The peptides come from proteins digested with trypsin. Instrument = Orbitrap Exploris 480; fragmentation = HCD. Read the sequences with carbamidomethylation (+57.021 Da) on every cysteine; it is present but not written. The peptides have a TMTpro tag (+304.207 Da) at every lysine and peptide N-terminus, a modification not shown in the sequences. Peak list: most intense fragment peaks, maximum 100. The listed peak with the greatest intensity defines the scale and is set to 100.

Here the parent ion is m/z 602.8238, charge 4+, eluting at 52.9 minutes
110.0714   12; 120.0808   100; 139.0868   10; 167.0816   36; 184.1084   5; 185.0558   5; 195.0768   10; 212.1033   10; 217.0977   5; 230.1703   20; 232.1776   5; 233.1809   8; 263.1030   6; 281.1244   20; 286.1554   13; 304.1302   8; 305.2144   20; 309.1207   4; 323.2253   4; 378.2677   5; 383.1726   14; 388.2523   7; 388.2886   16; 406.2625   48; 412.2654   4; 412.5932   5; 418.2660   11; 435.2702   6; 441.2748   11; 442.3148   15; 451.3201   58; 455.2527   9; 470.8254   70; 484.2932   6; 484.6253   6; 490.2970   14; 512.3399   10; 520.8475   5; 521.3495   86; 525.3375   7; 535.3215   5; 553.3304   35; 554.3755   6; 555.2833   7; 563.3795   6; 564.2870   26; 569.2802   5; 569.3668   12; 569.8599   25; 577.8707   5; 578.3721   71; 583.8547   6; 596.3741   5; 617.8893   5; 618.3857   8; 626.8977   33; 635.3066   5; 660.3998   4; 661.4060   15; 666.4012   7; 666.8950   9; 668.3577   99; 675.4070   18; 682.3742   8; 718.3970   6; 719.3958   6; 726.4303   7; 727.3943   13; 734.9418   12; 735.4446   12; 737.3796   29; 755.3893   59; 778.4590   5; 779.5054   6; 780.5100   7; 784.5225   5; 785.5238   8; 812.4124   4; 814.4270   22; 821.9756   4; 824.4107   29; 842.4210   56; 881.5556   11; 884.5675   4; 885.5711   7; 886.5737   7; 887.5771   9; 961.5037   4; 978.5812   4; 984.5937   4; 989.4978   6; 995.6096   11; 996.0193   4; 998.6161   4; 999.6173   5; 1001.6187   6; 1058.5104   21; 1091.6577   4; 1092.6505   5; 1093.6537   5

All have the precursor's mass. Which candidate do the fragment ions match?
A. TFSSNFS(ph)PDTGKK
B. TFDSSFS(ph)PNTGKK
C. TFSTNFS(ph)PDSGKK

Chosen: B (TFDSSFS(ph)PNTGKK).

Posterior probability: 98%
Fragment matches: 120.08 -> F immonium | 668.36 -> b3 | 521.35 -> y4++ | 578.37 -> y5++ | 470.83 -> y3++ | 755.39 -> b4 | 451.32 -> y1 | 842.42 -> b5 | 406.26 -> b1 | 553.33 -> b2 | 626.90 -> y6++ | 824.41 -> b5-H2O | 737.38 -> b4-H2O | 569.86 -> y5-NH3++ | 814.43 -> a5 | 1058.51 -> b7-H3PO4 | 305.21 -> intact tag | 442.31 -> y2++ | 661.41 -> y7-H3PO4++ | 727.39 -> a4 | 569.37 -> y5-H2O++ | 735.44 -> y8-H3PO4++ isotope | 734.94 -> y8-H3PO4++ | 418.27 -> y6+++ | 212.10 -> internal PN | 512.34 -> y4-H2O++ | 618.39 -> y6-NH3++ | 525.34 -> a2 | 989.50 -> b6 | 263.10 -> internal FD | 378.27 -> a1 | 778.46 -> y9-H3PO4++ | 535.32 -> b2-H2O | 617.89 -> y6-H2O++ | 184.11 -> internal PN-CO | 821.98 -> y10-H3PO4++